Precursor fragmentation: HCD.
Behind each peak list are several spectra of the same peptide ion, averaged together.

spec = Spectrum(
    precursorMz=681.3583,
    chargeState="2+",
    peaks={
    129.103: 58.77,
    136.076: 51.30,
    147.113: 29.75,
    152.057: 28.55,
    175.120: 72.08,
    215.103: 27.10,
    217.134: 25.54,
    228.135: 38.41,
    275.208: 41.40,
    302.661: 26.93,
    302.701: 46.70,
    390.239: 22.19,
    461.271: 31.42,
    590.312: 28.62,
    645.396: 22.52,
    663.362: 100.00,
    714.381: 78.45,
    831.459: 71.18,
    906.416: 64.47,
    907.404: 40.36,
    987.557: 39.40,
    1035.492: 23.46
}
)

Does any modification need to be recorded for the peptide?
Yes. Reportable: oxidation on M3.

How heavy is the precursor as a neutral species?
It is 1360.702 Da, since (m/z − 1.00728) × 2 gives that value.

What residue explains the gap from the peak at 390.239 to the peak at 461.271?
The difference is 71.032, which corresponds to alanine (A), residue mass 71.037.

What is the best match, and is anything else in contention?
  LNM[Oxidation]GVGEAIADKK, probability 99%

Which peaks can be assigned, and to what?
147.11 [y1] | 275.21 [y2] | 390.24 [y3] | 461.27 [y4] | 645.40 [y6] | 831.46 [y8] | 987.56 [y10] | 228.14 [b2] | 129.10 [y1-18]

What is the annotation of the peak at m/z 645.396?
m/z 645.396 corresponds to y6, i.e. the last 6 residues (AIADKK), charge 1+.

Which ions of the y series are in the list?
y1, y2, y3, y4, y6, y8 and y10.

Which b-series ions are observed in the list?
b2.

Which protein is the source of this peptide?
Large ribosomal subunit protein uL5 (rplE, P62399), residues 36 to 48.